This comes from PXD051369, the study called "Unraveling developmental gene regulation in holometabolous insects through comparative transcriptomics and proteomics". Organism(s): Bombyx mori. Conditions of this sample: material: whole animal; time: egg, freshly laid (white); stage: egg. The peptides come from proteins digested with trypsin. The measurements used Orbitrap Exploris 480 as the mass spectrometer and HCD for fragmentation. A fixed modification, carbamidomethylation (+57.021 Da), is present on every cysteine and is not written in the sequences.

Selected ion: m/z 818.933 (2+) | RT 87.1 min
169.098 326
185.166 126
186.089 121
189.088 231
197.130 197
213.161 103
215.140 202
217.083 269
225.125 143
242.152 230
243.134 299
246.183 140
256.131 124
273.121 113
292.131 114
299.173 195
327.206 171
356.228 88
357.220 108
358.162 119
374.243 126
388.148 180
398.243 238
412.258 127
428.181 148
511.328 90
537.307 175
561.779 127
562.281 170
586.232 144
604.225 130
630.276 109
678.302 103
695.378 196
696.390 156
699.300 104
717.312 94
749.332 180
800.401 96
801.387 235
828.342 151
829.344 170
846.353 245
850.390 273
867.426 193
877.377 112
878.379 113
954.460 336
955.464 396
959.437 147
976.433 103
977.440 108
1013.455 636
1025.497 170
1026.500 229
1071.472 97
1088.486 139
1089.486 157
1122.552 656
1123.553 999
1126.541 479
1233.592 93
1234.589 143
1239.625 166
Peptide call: LVNALIYTATQNCR (confidence 0.99)
Formula: C70H117N21O22S
Theoretical neutral mass: 1635.8403 Da
Bonds covered: 7 of 13
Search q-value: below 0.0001
Organism: Bombyx mori
Stretches of unproven order: L1-V2, T8-A9, T10-R14
Assignments: a2 (185.166), b2 (213.161), internal NAL (299.173), b3 (327.206), b4 (398.243), internal NALI (412.258), b5 (511.328), y5 (678.302), y7 (850.390), y8 (1013.455), y9 (1126.541), y10 (1239.625)
Probable co-eluting peptide: SESGQDLEIEIQPASGDSAYQVK/3 at m/z 817.73, with b2 (217.083), y2 (246.183), y3 (374.243), y4 (537.307), b6 (604.225), y6 (695.378), b7 (717.312), b8 (846.353), y8 (867.426), y9 (954.460), b9 (959.437), y10 (1025.497), b10 (1088.486), y11 (1122.552)